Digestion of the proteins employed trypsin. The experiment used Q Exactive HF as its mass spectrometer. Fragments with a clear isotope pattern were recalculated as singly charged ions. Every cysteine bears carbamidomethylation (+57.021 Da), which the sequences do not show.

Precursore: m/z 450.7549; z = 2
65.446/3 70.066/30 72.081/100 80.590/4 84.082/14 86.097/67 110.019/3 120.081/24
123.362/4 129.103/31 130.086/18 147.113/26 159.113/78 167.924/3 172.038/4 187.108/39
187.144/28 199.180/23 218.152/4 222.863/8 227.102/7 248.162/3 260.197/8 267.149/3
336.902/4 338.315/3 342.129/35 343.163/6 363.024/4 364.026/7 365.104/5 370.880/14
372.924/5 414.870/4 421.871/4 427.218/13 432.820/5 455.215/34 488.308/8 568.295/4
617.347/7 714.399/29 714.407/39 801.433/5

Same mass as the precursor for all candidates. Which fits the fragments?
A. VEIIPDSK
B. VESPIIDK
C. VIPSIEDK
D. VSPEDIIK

D fits best. Matched ions (b and y): 2 for A, 3 for B, 2 for C and 7 for D.

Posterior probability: 0.99
Fragment matches: y1 +K (147.11), y2 +I (260.20), y4 +DI (488.31), y5 +E (617.35), y6 +P (714.41), y7 +S (801.43), b2 +VS (187.11), y1-H2O (129.10), y1-NH3 (130.09), a2 (159.11), int. PE (227.10), int. PED (342.13), int. PEDI (455.22), int. PEDII (568.30), immonium P (70.07), immonium V (72.08), immonium K-NH3 (84.08), immonium L/I (86.10)